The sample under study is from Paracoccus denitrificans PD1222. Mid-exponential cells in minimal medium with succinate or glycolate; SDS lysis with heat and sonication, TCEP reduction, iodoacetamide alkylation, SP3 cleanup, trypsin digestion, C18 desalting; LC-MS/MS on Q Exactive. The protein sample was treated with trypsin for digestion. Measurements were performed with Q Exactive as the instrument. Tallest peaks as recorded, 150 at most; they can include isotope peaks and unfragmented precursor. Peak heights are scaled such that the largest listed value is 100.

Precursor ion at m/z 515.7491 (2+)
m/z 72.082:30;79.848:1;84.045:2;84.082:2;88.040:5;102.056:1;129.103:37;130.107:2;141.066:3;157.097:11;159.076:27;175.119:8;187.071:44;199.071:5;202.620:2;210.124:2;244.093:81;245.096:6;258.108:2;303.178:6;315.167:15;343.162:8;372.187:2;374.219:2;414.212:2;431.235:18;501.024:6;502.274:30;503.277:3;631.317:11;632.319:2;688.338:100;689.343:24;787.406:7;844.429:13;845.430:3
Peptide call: DAGVGEAGAGAR - 99%
Molecular formula: C40H67N15O17 | Monoisotopic mass: 1029.4839 Da | Mass error: -0.3 ppm | Backbone bonds with an ion: 9 of 11 | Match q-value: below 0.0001 | Protein: Periplasmic binding protein (Pden_0300, A1AYS0) | Position in protein: 238-249 | Species: Paracoccus denitrificans
Assignments: 688.338 [y8] | 244.093 [b3] | 187.071 [b2] | 129.103 [int(GV-CO)] | 72.082 [imm V] | 502.274 [y6] | 159.076 [a2] | 689.343 [y8 isotope] | 431.235 [y5] | 315.167 [a4] | 844.429 [y10] | 157.097 [int(GV)] | 631.317 [y7] | 175.119 [y1] | 343.162 [b4] | 787.406 [y9] | 303.178 [y3] | 245.096 [b3 isotope] | 88.040 [a1] | 845.430 [y10 isotope] | 503.277 [y6 isotope] | 84.045 [imm E-H2O] | 258.108 [int(GEA)] | 632.319 [y7 isotope] | 414.212 [y5-NH3] | 130.107 [int(GV-CO) isotope] | 374.219 [y4] | 102.056 [imm E]